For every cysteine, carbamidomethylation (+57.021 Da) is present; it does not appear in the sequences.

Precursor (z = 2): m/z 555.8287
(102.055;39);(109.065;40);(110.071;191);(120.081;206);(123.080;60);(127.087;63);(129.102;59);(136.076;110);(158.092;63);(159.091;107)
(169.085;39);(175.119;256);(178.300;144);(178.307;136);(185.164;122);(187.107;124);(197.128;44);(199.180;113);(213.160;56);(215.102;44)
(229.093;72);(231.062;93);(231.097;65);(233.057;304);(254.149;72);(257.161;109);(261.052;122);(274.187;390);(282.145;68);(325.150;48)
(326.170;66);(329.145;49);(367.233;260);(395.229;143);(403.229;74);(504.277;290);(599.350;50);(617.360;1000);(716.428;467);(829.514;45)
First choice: [-17.0265]-QGLLVITEVR [0.99]
Precursor mass error: -1.5 ppm
Species: Scylla paramamosain
Precursor neutral mass: 1109.643 Da
Residues the ladder does not order: Q1-L3
Fragment ions:
y1	175.119
y2	274.187
y3	403.229
y4	504.277
y5	617.360
y6	716.428
y7	829.514
b3	282.145
b4	395.229
y1-NH3	158.092
y2-NH3	257.161
y5-H2O	599.350
a3	254.149
a4	367.233
internal-LV-CO	185.164
internal-LV	213.160
internal-TE	231.097
imm. E	102.055

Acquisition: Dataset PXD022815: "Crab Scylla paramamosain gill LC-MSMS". The material is from Scylla paramamosain. The digest was prepared with trypsin. Note that the data were acquired on Orbitrap Fusion Lumos with HCD fragmentation.